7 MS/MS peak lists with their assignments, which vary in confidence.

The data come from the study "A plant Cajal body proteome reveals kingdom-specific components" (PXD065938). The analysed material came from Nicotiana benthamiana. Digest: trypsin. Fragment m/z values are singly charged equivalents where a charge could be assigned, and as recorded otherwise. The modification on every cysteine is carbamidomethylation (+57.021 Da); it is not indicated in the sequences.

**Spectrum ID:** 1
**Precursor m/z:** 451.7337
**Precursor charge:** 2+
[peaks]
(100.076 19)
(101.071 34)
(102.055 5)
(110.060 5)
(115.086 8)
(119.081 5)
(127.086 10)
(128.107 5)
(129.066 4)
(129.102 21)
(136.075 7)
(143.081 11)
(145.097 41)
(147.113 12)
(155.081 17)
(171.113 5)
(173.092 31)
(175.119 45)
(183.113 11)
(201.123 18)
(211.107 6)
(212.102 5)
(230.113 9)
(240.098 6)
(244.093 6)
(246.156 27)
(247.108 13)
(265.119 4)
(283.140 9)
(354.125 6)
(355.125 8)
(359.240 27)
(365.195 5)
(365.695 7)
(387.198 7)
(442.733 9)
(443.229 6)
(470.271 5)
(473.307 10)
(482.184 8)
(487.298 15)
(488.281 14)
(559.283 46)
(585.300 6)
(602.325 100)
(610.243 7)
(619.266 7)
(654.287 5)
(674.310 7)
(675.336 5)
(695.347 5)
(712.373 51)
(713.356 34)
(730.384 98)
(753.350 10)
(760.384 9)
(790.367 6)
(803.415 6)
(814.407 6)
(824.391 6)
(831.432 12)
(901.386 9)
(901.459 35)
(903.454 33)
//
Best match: AAANAIDEK - very low or AASDPNSIK - very low
More than one peptide fits the precursor and some of the fragments.
Annotation for the first candidate: 147.11 = y1, 760.38 = y7, 831.43 = y8, 143.08 = b2, 129.10 = y1-H2O, 814.41 = y8-NH3, 115.09 = a2, 442.73 = parent-H2O^2, 102.06 = imm. E

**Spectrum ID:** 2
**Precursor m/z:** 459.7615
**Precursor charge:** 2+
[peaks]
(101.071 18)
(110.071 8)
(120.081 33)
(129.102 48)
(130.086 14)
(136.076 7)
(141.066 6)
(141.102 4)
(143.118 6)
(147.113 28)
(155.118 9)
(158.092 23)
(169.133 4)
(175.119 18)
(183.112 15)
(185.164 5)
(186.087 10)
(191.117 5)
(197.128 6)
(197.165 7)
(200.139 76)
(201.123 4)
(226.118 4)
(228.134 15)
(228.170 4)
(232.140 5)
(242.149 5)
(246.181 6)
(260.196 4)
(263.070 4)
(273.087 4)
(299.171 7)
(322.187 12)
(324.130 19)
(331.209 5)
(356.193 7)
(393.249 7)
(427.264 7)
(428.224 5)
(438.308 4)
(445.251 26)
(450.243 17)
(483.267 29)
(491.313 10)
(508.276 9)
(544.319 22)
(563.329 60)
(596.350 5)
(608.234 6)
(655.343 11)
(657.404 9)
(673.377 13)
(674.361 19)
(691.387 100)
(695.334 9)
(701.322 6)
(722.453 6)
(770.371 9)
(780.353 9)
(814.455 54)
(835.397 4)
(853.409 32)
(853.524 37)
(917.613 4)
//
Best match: NLQLQFR - moderate
Annotation: 175.12 = y1, 322.19 = y2, 450.24 = y3, 563.33 = y4, 691.39 = y5, 228.13 = b2, 356.19 = b3, 158.09 = y1-NH3, 674.36 = y5-NH3, 200.14 = a2, 101.07 = imm. Q, 120.08 = imm. F

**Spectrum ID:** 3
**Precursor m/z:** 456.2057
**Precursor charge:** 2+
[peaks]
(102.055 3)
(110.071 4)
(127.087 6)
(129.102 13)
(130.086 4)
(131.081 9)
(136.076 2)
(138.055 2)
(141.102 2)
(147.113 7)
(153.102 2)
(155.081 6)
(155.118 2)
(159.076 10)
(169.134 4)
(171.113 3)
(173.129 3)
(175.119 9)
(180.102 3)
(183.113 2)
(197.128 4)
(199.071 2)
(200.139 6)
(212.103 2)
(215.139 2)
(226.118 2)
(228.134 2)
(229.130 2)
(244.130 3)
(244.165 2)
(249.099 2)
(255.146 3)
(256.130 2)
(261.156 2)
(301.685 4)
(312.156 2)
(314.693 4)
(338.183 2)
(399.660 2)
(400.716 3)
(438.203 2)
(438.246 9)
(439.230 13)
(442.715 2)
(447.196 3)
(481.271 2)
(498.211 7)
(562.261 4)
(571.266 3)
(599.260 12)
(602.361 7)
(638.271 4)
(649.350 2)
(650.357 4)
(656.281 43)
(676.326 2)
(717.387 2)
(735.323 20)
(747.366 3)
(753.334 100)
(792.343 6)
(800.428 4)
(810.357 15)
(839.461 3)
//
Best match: TGPGTCYR - very high
Theoretical neutral mass: 910.3967 Da | Intensity explained: 62% | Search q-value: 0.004 | Order not shown by the fragments: none
Annotation: 175.12 = y1, 338.18 = y2, 498.21 = y3, 599.26 = y4, 656.28 = y5, 753.33 = y6, 810.36 = y7, 159.08 = b2, 256.13 = b3, 638.27 = y5-H2O, 735.32 = y6-H2O, 792.34 = y7-H2O, 131.08 = a2, 228.13 = a3, 447.20 = parent-H2O^2, 127.09 = int(GP-CO), 155.08 = int(GP), 212.10 = int(GPG), 136.08 = imm. Y

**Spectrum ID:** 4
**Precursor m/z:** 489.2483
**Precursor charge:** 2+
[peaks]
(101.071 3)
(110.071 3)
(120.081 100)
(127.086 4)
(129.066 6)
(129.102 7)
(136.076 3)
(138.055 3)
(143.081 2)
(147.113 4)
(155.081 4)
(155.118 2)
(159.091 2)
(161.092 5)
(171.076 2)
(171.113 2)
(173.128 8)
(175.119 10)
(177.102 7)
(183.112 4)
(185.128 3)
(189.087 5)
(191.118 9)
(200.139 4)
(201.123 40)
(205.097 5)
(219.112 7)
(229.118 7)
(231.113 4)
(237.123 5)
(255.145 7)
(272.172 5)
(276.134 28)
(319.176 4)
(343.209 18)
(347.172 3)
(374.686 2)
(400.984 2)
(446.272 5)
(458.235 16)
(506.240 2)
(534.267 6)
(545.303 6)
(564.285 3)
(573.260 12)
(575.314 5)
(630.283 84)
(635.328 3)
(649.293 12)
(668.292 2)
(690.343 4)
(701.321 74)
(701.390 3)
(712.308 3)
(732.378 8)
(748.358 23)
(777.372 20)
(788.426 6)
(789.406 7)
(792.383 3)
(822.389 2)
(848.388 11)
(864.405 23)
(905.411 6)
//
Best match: LSSDEASLR - high
Theoretical neutral mass: 976.4825 Da | Intensity explained: 17% | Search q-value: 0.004 | Order not shown by the fragments: A6-L8
Annotation: 175.12 = y1, 446.27 = y4, 575.31 = y5, 690.34 = y6, 777.37 = y7, 864.41 = y8, 201.12 = b2, 183.11 = b2-H2O, 173.13 = a2

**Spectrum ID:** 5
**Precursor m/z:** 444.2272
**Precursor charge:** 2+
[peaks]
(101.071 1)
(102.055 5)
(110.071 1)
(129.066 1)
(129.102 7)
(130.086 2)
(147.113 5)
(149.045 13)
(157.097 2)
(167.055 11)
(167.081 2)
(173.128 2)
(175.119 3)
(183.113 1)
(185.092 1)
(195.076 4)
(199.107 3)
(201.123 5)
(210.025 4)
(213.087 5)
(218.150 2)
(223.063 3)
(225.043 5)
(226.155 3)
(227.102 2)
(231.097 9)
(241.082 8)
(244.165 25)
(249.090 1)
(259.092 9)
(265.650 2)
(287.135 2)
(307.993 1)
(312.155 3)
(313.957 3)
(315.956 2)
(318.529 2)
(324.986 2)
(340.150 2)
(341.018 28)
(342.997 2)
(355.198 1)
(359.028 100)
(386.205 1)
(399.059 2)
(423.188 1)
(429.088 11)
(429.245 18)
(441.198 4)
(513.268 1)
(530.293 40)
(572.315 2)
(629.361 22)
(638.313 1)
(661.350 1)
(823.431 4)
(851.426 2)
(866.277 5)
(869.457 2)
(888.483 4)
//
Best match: EEVTGQPK - high
Theoretical neutral mass: 886.4396 Da | Intensity explained: 40% | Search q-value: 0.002 | Order not shown by the fragments: G5-Q6
Annotation: 147.11 = y1, 244.17 = y2, 429.25 = y4, 530.29 = y5, 265.65 = y5^2, 629.36 = y6, 259.09 = b2, 129.10 = y1-H2O, 130.09 = y1-NH3, 226.16 = y2-H2O, 355.20 = y3-NH3, 513.27 = y5-NH3, 241.08 = b2-H2O, 340.15 = b3-H2O, 441.20 = b4-H2O, 102.06 = a1, 231.10 = a2, 287.14 = int(TGQ), 386.21 = int(VTGQ), 101.07 = imm. Q

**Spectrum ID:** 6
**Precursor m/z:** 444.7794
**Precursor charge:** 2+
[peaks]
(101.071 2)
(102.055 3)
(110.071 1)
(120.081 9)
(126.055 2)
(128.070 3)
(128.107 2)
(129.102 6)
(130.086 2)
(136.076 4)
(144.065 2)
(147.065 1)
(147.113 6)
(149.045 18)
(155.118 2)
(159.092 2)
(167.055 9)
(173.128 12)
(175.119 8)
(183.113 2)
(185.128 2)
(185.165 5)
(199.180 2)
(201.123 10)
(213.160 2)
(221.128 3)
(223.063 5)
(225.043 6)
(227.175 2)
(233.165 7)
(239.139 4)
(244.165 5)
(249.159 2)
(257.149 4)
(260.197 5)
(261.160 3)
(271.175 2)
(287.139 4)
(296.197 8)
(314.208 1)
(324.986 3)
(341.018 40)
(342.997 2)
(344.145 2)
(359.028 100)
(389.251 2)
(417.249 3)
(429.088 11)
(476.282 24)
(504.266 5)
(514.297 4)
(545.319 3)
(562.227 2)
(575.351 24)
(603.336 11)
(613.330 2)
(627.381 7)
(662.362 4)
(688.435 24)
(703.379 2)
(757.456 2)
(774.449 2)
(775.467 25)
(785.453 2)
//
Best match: LSLVSTIR - high
Theoretical neutral mass: 887.5440 Da | Intensity explained: 30% | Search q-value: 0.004 | Order not shown by the fragments: T6-I7
Annotation: 175.12 = y1, 389.25 = y3, 476.28 = y4, 575.35 = y5, 688.44 = y6, 775.47 = y7, 201.12 = b2, 314.21 = b3, 271.18 = y2-NH3, 757.46 = y7-H2O, 183.11 = b2-H2O, 296.20 = b3-H2O, 173.13 = a2

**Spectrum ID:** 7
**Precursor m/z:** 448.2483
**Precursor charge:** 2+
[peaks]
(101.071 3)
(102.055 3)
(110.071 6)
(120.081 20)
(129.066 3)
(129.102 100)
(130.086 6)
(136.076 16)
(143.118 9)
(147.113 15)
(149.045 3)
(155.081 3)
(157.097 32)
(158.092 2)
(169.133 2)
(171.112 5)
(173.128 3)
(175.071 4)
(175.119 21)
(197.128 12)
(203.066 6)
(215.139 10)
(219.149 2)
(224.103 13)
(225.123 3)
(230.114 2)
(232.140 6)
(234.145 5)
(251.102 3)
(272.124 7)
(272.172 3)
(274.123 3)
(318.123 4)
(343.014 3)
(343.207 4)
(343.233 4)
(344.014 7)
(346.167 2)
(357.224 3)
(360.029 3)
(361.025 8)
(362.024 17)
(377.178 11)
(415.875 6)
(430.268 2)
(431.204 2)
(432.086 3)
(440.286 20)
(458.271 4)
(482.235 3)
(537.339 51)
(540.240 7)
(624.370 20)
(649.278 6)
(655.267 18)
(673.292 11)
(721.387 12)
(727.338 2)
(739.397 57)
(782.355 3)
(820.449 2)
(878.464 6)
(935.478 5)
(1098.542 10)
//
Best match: GVDSPPPVK - very high
Theoretical neutral mass: 894.4811 Da | Intensity explained: 54% | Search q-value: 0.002 | Order not shown by the fragments: G1-V2, P7-V8
Annotation: 147.11 = y1, 343.23 = y3, 440.29 = y4, 537.34 = y5, 624.37 = y6, 739.40 = y7, 157.10 = b2, 272.12 = b3, 130.09 = y1-NH3, 721.39 = y7-H2O, 820.45 = y8-H2O, 129.10 = a2, 169.13 = int(PV-CO), 175.07 = int(DS-CO), 197.13 = int(PV), 203.07 = int(DS)